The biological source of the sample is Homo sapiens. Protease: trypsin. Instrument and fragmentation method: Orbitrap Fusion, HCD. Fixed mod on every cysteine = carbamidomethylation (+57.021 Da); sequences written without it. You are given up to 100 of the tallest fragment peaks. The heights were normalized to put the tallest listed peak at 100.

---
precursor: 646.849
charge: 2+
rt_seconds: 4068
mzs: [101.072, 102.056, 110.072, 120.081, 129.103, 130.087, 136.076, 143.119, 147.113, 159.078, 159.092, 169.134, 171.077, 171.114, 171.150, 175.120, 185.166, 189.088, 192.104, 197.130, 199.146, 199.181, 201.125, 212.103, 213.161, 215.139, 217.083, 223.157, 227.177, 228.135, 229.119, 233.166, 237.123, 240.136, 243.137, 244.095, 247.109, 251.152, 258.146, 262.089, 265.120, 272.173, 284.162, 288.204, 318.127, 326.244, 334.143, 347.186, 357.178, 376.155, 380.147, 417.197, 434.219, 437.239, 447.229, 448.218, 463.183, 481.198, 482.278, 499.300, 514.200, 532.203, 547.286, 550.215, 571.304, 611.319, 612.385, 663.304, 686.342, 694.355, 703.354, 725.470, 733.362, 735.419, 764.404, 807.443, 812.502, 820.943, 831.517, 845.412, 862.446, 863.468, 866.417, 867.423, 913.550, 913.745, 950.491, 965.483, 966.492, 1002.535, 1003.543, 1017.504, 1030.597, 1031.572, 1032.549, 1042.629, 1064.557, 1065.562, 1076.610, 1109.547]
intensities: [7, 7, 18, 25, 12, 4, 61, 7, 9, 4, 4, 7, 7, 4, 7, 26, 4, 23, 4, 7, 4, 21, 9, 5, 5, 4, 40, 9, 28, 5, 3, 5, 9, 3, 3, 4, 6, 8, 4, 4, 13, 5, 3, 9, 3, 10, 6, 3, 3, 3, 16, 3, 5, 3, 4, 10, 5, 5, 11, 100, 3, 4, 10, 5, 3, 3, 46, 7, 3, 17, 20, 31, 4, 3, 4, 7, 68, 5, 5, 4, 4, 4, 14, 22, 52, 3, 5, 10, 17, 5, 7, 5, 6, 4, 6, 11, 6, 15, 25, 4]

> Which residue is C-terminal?
R, arginine.

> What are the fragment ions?
102.06 imm E
136.08 imm Y
175.12 y(1)
189.09 a(2)
199.18 int LI-CO
201.13 int SL
212.10 int PN
217.08 b(2)
227.18 int LI
228.14 int NL
237.12 int YT-CO
247.11 int YT-H2O
265.12 int YT
288.20 y(2)
380.15 b(3)
463.18 b(4)-H2O
481.20 b(4)
482.28 y(4)-NH3
499.30 y(4)
550.22 b(5)-H2O
612.39 y(5)
663.30 b(6)-H2O
725.47 y(6)
812.50 y(7)
913.55 y(8)
1076.61 y(9)

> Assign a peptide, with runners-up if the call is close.
SEYTSLIPNLR, probability 0.99

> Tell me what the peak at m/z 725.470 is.
Peak at m/z 725.470, assigned y(6): the last 6 residues (LIPNLR), charge 1+.

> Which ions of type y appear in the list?
y1, y2, y4, y5, y6, y7, y8 and y9.

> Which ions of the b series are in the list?
b2, b3 and b4.

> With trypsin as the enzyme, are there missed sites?
No missed cleavages.